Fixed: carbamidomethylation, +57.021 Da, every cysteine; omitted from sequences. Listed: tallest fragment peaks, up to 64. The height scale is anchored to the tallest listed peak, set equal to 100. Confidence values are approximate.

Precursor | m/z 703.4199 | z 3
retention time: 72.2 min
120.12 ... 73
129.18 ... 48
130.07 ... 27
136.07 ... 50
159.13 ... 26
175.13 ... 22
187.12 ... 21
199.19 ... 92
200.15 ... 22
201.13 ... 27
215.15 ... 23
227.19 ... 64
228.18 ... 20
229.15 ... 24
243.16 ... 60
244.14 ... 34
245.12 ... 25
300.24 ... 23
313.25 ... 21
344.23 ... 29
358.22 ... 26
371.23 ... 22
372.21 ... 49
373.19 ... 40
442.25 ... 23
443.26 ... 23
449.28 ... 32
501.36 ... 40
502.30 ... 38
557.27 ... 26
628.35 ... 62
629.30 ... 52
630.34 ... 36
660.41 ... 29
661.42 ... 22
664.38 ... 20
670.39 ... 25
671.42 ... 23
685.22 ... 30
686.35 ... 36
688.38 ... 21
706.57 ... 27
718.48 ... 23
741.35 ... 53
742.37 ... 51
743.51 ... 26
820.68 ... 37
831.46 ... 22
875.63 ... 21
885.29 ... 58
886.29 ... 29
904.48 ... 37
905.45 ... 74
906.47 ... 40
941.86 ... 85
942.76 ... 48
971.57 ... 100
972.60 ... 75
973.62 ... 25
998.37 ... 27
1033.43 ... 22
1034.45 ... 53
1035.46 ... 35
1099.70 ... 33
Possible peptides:
1) LLLEDIQALKPTIFAAVPR, confident, 99%
Modified residues: none
Error: -1.3 ppm
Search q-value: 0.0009
Order not shown by the fragments: D5-I6, Q7-L9, P11-I13, F14-A15, V17-P18
Assignments:
175.13,y1
371.23,y3
442.25,y4
660.41,y6
971.57,y9
1099.70,y10
706.57,y13++
820.68,y15++
885.29,y16++
941.86,y17++
628.35,y17+++
998.37,y18++
227.19,b2
199.19,a2
120.12,imm(F)
972.60,y9 13C

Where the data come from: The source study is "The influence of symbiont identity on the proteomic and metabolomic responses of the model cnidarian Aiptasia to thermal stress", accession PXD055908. Sample species: Exaiptasia diaphana. Host fraction separated from symbionts by centrifugation, freeze-dried; proteins from metabolite-extraction pellet by filter-aided prep (SDC, reduction, alkylation, trypsin), C18 desalting; nanoLC C18 gradient, Orbitrap Fusion Lumos DDA top-20 HCD, ion-trap MS2. Sample conditions: material: host tissue fraction (symbionts removed). For digestion, trypsin was used. Instrument and fragmentation method: Orbitrap Fusion Lumos, HCD. Fragment m/z values are accurate only to about 0.5.